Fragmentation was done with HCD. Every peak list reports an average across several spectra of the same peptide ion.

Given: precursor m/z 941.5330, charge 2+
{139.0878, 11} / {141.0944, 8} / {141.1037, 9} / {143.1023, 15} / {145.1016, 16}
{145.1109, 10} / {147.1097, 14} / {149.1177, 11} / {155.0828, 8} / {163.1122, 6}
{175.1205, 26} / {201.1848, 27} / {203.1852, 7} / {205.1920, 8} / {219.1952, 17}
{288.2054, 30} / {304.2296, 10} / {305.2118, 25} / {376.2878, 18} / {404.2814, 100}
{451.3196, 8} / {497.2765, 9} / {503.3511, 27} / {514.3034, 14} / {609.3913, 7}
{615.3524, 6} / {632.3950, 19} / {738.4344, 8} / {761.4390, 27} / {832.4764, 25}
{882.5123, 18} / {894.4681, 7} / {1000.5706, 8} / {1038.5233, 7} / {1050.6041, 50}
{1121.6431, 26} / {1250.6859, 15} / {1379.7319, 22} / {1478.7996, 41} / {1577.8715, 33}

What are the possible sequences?
(+304.21)-VVEEAPAPGITPELR (secure, 99%)

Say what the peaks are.
  155.0828 internal PG
  175.1205 y1
  288.2054 y2
  305.2118 cleaved tag
  376.2878 a1
  404.2814 b1
  497.2765 y4-17
  503.3511 b2
  514.3034 y4
  615.3524 y5
  632.3950 b3
  761.4390 b4
  832.4764 b5
  882.5123 y8
  1000.5706 b7
  1050.6041 y10
  1121.6431 y11
  1250.6859 y12
  1379.7319 y13
  1478.7996 y14

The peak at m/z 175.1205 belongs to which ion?
The identity of the m/z 175.1205 peak is y1: the last residue (R), charge 1+.

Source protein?
Biotin carboxylase (accC, P24182), residues 239 to 253.

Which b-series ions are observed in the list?
b1, b2, b3, b4, b5 and b7.